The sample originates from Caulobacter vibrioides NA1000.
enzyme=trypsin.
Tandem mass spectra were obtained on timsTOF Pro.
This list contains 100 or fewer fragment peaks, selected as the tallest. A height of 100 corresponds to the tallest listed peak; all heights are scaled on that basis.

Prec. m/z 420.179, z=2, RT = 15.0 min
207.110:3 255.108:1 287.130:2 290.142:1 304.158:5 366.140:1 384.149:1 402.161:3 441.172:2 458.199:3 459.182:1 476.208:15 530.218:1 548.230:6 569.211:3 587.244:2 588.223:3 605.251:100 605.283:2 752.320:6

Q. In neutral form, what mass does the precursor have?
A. 838.343 Da [(m/z − 1.00728) × 2].

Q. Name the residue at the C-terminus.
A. E, that is, glutamate.

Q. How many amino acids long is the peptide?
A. Peptide length = 7 residues.

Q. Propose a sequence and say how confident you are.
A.
- SFGEDRE (confidence 99%)

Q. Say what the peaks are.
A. a2 207.110, y2-NH3 287.130, y2 304.158, y3-NH3 402.161, GEDR internal 458.199, y4-H2O 530.218, y4 548.230, y5-H2O 587.244, y5-NH3 588.223, y5 605.251, y6 752.320

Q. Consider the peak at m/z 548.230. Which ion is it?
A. The identity of the m/z 548.230 peak is y4: the last 4 residues (EDRE), charge 1+.

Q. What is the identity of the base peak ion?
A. That peak, m/z 605.251, is y5: the last 5 residues (GEDRE), charge 1+.